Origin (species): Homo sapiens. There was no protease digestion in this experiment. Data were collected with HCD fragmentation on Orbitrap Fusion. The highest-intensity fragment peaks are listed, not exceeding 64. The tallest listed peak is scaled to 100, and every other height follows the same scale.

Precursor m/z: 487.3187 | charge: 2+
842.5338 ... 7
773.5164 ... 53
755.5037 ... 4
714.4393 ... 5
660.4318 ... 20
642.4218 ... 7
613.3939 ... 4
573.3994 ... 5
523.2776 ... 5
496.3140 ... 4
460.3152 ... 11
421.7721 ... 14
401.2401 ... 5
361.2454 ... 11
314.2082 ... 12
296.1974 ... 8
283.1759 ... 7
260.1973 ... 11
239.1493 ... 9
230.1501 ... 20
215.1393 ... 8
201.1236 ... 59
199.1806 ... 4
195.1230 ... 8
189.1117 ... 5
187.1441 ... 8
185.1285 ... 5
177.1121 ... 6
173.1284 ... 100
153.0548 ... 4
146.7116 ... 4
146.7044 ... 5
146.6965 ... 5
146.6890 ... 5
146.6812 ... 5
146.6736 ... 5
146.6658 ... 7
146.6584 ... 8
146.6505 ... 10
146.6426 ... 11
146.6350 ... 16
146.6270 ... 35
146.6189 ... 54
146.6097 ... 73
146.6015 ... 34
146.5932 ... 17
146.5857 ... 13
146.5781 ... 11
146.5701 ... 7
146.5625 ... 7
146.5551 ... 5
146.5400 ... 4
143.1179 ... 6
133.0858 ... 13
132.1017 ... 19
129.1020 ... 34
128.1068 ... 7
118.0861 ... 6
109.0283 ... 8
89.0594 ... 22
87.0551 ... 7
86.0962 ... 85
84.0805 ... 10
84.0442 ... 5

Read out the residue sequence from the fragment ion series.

The precursor is at m/z 487.3187, its charge is 2+, and its neutral mass is 972.623 Da.

y series, C-terminal end first, starting from the mass of water plus a proton (19.018):
y1 132.1017: +113.0839 = L/I
y2 260.1973: +128.0956 = K
y3 361.2454: +101.0481 = T
y4 460.3152: +99.0698 = V
y5 573.3994: +113.0842 = L/I
y6 660.4318: +87.0324 = S
y7 773.5164: +113.0846 = L/I
Whole peptide (MH+) minus the last y ion: 200.11 = possibly L/I + S, or T + V (order not shown)

In the b series, reading runs from the N-terminus and begins at a proton (1.007):
b2 201.1236: +200.1163 = possibly L/I + S, or T + V (order not shown)
b3 314.2082: +113.0846 = L/I
b4 401.2401: +87.0319 = S
b6 613.3939: +212.1538 = possibly L/I + V (order not shown)
b7 714.4393: +101.0454 = T
b8 842.5338: +128.0945 = K
MH+ - H2O - last b ion: 113.09 = L/I

The steps fix [gap 200.1163]LSLVTKL, where a mass stands for residues that they leave open. L = Leu or Ile.

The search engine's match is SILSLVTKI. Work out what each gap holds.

SI accounts for the 200.1163 gap (calc. 200.116).
Total: 972.622 Da calculated, 972.623 Da from the precursor.

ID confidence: 0.99
Fragment annotation:
a2: 173.1284
imm. L/I: 86.0962
b2: 201.1236
y7: 773.5164
y6: 660.4318
int TK: 230.1501
y1: 132.1017
b8(2+): 421.7721
b3: 314.2082
y3: 361.2454
y4: 460.3152
y2: 260.1973
imm. K-17: 84.0805
b3-18: 296.1974
b8: 842.5338
y6-18: 642.4218
b4: 401.2401
y5: 573.3994
b7: 714.4393
y7-18: 755.5037
b6: 613.3939
b5-18: 496.3140